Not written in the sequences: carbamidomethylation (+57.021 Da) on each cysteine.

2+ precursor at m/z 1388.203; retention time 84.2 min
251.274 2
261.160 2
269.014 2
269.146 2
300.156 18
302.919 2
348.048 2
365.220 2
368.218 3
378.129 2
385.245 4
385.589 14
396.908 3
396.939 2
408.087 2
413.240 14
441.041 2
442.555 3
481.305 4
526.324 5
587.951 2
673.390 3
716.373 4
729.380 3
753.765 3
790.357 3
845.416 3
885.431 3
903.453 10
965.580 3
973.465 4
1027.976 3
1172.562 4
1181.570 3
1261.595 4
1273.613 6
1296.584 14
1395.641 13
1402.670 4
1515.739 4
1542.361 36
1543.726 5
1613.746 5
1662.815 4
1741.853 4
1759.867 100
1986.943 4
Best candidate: LGELLFDDIPFLETAQQEHDVFAK [99%]
Modified residues: none; Monoisotopic mass: 2774.3803 Da; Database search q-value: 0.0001; From protein: Arginine deiminase (arcA, A0AAE6IX00); Position in protein: 33-56; Neutral mass: 2774.391 Da; Residues the ladder does not order: L1-E3, A15-Q16, H19-V21, F22-K24
Peak annotations: 365.220 y3, 716.373 y6, 845.416 y7, 973.465 y8, 1172.562 y10, 1273.613 y11, 1402.670 y12, 1515.739 y13, 1662.815 y14, 1759.867 y15, 300.156 b3, 413.240 b4, 526.324 b5, 673.390 b6, 903.453 b8, 1741.853 y15-H2O, 885.431 b8-H2O, 385.245 a4, 261.160 internal LF, 378.129 internal FDD

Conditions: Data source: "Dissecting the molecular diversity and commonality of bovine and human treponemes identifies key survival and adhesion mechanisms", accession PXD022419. The sample: organism: Treponema phagedenis; material: cell pellet. The protease here was trypsin. Which instrument? Q Exactive.